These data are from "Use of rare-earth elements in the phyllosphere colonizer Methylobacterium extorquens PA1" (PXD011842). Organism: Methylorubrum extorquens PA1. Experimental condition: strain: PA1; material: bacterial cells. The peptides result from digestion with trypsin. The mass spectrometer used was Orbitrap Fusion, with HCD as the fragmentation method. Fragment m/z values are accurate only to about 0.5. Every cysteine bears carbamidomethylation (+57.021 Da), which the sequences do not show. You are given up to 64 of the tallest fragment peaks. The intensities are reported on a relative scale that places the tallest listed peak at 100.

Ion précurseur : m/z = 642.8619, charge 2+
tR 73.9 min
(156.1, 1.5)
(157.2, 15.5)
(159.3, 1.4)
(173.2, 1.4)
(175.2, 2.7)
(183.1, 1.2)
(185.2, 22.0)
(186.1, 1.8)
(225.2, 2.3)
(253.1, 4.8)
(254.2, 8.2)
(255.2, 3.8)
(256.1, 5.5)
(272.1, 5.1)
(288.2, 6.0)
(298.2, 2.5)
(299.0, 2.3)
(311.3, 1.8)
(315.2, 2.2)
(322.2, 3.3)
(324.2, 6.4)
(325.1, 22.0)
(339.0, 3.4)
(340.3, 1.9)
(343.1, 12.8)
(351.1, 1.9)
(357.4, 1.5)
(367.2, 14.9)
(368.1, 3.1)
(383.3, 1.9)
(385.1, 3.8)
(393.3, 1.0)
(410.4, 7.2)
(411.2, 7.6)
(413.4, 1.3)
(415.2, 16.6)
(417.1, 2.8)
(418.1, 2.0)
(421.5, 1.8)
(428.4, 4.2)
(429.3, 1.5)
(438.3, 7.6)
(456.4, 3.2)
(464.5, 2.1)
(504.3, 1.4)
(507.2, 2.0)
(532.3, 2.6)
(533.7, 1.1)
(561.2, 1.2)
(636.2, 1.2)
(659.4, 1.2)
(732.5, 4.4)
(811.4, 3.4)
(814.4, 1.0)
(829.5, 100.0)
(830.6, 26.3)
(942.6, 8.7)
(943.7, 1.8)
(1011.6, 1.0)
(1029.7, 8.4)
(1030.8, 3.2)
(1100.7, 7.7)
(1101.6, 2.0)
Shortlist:
* ALASLPSLDELR 99%
Modified residues: none | Calculated monoisotopic mass: 1283.7085 Da | Share of listed intensity explained: 66% | Bonds covered: 8 of 11 | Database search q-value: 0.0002 | Neutral mass: 1283.709 Da | Residues the ladder does not order: A1-L2, S7-L8, D9-E10
Marked peaks:
(156.1, 1.5) n/a
(157.2, 15.5) a2 or y1-H2O
(159.3, 1.4) n/a
(173.2, 1.4) n/a
(175.2, 2.7) y1
(183.1, 1.2) n/a
(185.2, 22.0) b2
(186.1, 1.8) n/a
(225.2, 2.3) n/a
(253.1, 4.8) n/a
(254.2, 8.2) n/a
(255.2, 3.8) n/a
(256.1, 5.5) b3
(272.1, 5.1) n/a
(288.2, 6.0) y2
(298.2, 2.5) n/a
(299.0, 2.3) n/a
(311.3, 1.8) n/a
(315.2, 2.2) a4
(322.2, 3.3) n/a
(324.2, 6.4) n/a
(325.1, 22.0) n/a
(339.0, 3.4) n/a
(340.3, 1.9) n/a
(343.1, 12.8) b4
(351.1, 1.9) n/a
(357.4, 1.5) n/a
(367.2, 14.9) n/a
(368.1, 3.1) n/a
(383.3, 1.9) n/a
(385.1, 3.8) n/a
(393.3, 1.0) n/a
(410.4, 7.2) n/a
(411.2, 7.6) n/a
(413.4, 1.3) n/a
(415.2, 16.6) y7^2
(417.1, 2.8) n/a
(418.1, 2.0) n/a
(421.5, 1.8) n/a
(428.4, 4.2) a5
(429.3, 1.5) n/a
(438.3, 7.6) b5-H2O
(456.4, 3.2) b5
(464.5, 2.1) n/a
(504.3, 1.4) n/a
(507.2, 2.0) n/a
(532.3, 2.6) y4
(533.7, 1.1) n/a
(561.2, 1.2) n/a
(636.2, 1.2) n/a
(659.4, 1.2) n/a
(732.5, 4.4) y6
(811.4, 3.4) y7-H2O
(814.4, 1.0) n/a
(829.5, 100.0) y7
(830.6, 26.3) y7+i
(942.6, 8.7) y8
(943.7, 1.8) y8+i
(1011.6, 1.0) n/a
(1029.7, 8.4) y9
(1030.8, 3.2) y9+i
(1100.7, 7.7) y10
(1101.6, 2.0) y10+i